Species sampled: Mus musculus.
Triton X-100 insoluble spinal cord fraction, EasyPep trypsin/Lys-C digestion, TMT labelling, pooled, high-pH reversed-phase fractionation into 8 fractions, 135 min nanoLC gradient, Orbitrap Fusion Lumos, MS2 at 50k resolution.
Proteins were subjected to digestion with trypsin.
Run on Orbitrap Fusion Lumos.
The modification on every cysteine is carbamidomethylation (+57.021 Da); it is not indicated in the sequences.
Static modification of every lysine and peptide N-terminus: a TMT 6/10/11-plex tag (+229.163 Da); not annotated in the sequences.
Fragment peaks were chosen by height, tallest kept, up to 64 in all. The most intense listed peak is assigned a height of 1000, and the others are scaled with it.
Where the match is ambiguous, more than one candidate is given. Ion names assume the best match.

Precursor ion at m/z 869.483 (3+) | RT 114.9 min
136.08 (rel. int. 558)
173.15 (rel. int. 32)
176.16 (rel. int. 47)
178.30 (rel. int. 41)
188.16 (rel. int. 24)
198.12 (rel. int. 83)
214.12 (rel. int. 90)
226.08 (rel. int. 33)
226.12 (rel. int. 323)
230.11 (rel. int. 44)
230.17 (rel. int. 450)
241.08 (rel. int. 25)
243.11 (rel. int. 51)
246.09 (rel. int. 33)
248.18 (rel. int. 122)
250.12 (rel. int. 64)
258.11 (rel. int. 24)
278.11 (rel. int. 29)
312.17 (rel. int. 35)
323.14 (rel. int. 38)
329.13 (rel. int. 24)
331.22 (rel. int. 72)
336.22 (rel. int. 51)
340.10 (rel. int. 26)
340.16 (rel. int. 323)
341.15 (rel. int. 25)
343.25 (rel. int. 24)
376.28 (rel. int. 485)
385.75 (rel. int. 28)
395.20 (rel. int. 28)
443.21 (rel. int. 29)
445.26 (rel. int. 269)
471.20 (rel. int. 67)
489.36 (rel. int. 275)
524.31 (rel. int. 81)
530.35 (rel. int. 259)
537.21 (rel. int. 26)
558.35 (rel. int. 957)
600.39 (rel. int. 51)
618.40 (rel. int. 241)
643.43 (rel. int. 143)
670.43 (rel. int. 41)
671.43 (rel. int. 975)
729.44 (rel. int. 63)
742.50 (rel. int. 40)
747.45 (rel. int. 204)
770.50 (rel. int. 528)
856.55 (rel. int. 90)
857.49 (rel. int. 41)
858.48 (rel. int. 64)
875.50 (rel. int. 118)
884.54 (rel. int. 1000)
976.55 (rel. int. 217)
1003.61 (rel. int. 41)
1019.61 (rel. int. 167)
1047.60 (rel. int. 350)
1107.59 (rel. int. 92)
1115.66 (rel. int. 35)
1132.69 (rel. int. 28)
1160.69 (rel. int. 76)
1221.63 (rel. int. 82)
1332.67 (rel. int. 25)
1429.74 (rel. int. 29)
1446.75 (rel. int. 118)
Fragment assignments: 376.28 = y1 +K; 489.36 = y2 +L; 618.40 = y3 +E; 747.45 = y4 +E; 875.50 = y5 +Q; 976.55 = y6 +T; 1107.59 = y7 +M; 1221.63 = y8 +N; 1446.75 = y10 +PQ; 331.22 = b1 +T; 445.26 = b2 +N; 558.35 = b3 +L; 671.43 = b4 +I; 770.50 = b5 +V; 884.54 = b6 +N; 1047.60 = b7 +Y; 1160.69 = b8 +L; 600.39 = y3-H2O; 729.44 = y4-H2O; 857.49 = y5-H2O; 858.48 = y5-NH3; 1332.67 = y9-NH3; 530.35 = a3; 643.43 = a4; 742.50 = a5; 856.55 = a6; 1019.61 = a7; 1132.69 = a8; 198.12 = internal PQ-CO; 214.12 = internal VN; 226.12 = internal PQ; 230.11 = internal TQ; 243.11 = internal QN; 246.09 = internal NM; 250.12 = internal NY-CO; 258.11 = internal QE; 278.11 = internal NY; 340.16 = internal PQN; 471.20 = internal PQNM; 136.08 = imm(Y); 230.17 = tag ion
Ranked matches:
1. TNLIVNYLPQNMTQEELK: 0.99
Calculated mass: 2605.4191 Da
Cleavages seen: 16 of 17
Protein: ELAV-like protein 2 (Elavl2, Q60899)
Location: 39-56